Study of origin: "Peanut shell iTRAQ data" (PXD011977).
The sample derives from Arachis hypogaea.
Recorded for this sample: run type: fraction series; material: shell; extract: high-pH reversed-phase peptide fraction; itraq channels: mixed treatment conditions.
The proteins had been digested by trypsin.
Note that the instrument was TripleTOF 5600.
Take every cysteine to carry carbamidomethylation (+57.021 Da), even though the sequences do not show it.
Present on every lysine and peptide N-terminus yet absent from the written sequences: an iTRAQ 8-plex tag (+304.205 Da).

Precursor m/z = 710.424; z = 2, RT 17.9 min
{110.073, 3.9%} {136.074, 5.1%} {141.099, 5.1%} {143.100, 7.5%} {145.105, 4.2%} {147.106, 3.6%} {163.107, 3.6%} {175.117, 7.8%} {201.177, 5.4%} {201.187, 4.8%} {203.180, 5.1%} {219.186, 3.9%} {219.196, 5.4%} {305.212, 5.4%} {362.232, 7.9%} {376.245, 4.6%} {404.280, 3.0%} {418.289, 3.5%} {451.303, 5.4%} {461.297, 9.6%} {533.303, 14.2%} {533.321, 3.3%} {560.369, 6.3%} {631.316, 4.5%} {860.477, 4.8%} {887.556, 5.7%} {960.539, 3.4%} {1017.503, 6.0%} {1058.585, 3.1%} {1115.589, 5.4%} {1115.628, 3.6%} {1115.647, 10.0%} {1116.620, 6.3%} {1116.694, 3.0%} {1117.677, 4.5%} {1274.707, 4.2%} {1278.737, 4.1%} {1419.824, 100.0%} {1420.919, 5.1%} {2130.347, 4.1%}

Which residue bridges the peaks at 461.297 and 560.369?
A gap of 99.072 fits valine (V), residue mass 99.068.

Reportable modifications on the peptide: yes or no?
No, none.

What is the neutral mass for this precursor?
1418.833 Da [(m/z − 1.00728) × 2].

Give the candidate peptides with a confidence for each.
GVVVIDGTTVR
Posterior probability: 0.99

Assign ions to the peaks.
{"533.303": "y5", "461.297": "b2", "362.232": "b1", "175.117": "y1", "560.369": "b3", "887.556": "b6", "305.212": "whole tag", "860.477": "y8"}

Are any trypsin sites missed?
There are none.

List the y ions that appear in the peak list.
y1, y5 and y8.

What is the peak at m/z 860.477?
m/z: 860.477 | Ion: y8 | Description: the last 8 residues (VIDGTTVR), charge 1+